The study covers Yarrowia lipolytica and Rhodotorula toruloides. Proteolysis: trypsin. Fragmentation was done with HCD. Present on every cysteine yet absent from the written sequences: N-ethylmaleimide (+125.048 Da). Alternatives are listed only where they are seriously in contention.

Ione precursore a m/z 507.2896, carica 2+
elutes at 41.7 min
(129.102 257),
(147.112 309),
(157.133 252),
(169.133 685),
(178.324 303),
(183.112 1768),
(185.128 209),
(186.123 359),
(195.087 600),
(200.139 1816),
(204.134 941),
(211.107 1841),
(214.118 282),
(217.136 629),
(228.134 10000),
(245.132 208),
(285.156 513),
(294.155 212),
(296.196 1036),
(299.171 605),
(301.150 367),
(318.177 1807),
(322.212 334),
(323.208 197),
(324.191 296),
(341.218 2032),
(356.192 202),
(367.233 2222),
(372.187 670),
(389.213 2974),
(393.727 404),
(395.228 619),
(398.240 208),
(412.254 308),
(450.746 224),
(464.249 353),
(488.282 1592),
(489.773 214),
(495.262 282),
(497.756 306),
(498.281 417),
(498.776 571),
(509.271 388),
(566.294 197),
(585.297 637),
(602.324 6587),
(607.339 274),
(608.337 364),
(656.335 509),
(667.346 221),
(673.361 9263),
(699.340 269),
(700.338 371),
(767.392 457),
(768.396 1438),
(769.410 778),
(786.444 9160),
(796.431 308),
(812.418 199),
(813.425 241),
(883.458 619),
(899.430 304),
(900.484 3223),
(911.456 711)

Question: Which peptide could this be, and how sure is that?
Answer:
1. LNLANVANGK | almost certain, 99%

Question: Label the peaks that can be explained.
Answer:
y1-H2O: 129.102
y1: 147.112
int LA-CO: 157.133
int LA: 185.128
y2-H2O: 186.123
a2: 200.139
y2: 204.134
b2-NH3: 211.107
int NV: 214.118
b2: 228.134
int ANV: 285.156
int NLA: 299.171
y3-NH3: 301.150
y3: 318.177
b3-H2O: 323.208
b3-NH3: 324.191
b3: 341.218
int ANVA: 356.192
y4-NH3: 372.187
y4: 389.213
y8 2+: 393.727
b4-NH3: 395.228
int LANV: 398.240
b4: 412.254
y9 2+: 450.746
y5: 488.282
precursor-H2O 2+: 498.281
precursor-NH3 2+: 498.776
b5-NH3: 509.271
y6-NH3: 585.297
y6: 602.324
b6-NH3: 608.337
y7-NH3: 656.335
y7: 673.361
y8: 786.444
y9-NH3: 883.458
y9: 900.484